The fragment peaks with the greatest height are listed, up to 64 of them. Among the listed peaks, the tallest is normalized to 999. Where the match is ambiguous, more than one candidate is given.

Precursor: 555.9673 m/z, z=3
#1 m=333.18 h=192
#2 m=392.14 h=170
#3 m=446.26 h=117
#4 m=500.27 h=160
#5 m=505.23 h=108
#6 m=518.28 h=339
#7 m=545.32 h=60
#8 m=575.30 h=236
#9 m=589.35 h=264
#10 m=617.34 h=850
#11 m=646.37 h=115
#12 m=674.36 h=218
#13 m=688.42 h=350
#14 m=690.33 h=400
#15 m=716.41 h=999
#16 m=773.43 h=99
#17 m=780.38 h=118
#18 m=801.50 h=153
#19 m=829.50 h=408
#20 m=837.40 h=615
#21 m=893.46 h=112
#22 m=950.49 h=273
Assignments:
  333.18 y2 +E(cam)K
  446.26 y3 +I
  575.30 y4 +E
  690.33 y5 +D
  837.40 y6 +F
  950.49 y7 +L
  518.28 b4
  617.34 b5 +V
  716.41 b6 +V
  829.50 b7 +L
  500.27 b4-H2O
  589.35 a5
  688.42 a6
  801.50 a7
  505.23 LFDE internal
Likeliest peptide: RPYTVVLFDEIE(cam)K
Conf.: low
Next best: RPYTVVLFDEIEK(cam) [very low]
Observed mass: 1664.880 Da

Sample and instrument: Origin (species): Arabidopsis thaliana. Sample conditions: material: rosette leaf, StrepTactin affinity eluate. Protease for the digest: trypsin. Spectra from Q Exactive.